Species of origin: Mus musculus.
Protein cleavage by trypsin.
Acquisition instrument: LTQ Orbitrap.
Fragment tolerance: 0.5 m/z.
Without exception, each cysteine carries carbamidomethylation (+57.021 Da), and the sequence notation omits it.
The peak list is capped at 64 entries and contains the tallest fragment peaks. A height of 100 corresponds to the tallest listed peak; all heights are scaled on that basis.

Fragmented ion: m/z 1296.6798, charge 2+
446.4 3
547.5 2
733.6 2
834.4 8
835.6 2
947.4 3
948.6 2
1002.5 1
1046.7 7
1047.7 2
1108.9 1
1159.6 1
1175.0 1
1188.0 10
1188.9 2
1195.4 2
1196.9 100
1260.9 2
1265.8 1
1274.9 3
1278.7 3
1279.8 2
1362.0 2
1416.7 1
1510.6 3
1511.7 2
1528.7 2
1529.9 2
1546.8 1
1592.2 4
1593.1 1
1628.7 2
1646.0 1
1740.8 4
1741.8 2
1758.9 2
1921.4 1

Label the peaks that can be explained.
446.4 → y4
547.5 → y5 +T
834.4 → y7 +TW
947.4 → y8 +I
1046.7 → y9 +V
1260.9 → y11 +TI
1592.2 → y14 +TET
1196.9 → y21(2+)
1646.0 → b15
1758.9 → b16 +I
1188.0 → y21-H2O(2+)
1740.8 → b16-H2O
835.6 → y7 13C
948.6 → y8 13C
1047.7 → y9 13C
1593.1 → y14 13C
1741.8 → b16-H2O 13C

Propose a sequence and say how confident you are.
- SIPPYNTEVTETTIVITWTPAPR(+6.02), probability 0.99

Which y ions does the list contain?
y4, y5, y7, y8, y9, y11, y14 and y21.

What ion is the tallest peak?
You are looking at y21(2+) at m/z 1196.9, which corresponds to the last 21 residues (PPYNTEVTETTIVITWTPAPR), charge 2+.

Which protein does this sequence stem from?
Fibronectin (Fn1, P11276), residues 1089 to 1111.